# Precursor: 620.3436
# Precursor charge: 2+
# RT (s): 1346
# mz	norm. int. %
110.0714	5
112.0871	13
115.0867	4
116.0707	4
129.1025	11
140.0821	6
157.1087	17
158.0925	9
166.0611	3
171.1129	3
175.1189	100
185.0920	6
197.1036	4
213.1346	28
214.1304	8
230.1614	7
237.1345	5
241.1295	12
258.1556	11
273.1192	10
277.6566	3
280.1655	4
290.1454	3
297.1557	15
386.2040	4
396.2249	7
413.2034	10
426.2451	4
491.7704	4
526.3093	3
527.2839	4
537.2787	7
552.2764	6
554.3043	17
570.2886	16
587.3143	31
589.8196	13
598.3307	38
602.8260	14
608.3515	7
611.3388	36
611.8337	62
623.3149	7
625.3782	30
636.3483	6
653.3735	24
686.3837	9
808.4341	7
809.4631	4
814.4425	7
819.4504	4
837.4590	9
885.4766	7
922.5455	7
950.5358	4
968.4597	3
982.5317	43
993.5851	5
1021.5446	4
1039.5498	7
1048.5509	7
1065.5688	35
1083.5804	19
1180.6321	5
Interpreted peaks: {"y(1)": 175.1189, "y(2)": 290.1454, "y(5)": 587.3143, "y(6)": 686.3837, "y(7)": 814.4425, "y(8)": 885.4766, "y(9)": 982.5317, "y(9)(2+)": 491.7704, "y(10)": 1083.5804, "b(2)": 258.1556, "b(4)": 426.2451, "b(5)": 554.3043, "b(5)(2+)": 277.6566, "b(6)": 653.3735, "b(8)": 837.4590, "b(9)": 950.5358, "b(10)": 1065.5688, "y(1)-H2O": 157.1087, "y(1)-NH3": 158.0925, "y(2)-NH3": 273.1192, "y(3)-NH3": 386.2040, "y(5)-NH3": 570.2886, "b(2)-NH3": 241.1295, "b(5)-NH3": 537.2787, "b(6)-NH3": 636.3483, "b(8)-H2O": 819.4504, "b(10)-NH3": 1048.5509, "a(2)": 230.1614, "a(5)": 526.3093, "a(6)": 625.3782, "a(8)": 809.4631, "a(9)": 922.5455, "precursor-H2O(2+)": 611.3388, "precursor-NH3(2+)": 611.8337, "internal PS": 185.0920, "internal PAQ": 297.1557, "internal PAQV": 396.2249, "internal PSID": 413.2034, "imm R-NH3": 112.0871}
Sequence: RTPAQVPSIDR
Estimated probability: 99%
Other contenders: none
PTMs: none
Molecular formula: C52H90N18O17
Precursor error: -0.4 ppm
Intensity explained: 75%
Bonds covered: 9 of 10
Observed mass: 1238.673 Da

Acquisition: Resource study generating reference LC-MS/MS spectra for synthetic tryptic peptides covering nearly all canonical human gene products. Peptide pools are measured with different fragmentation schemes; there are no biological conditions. Conditions of this sample: run type: standard. Precursors were fragmented using HCD. The peptides are synthetic standards.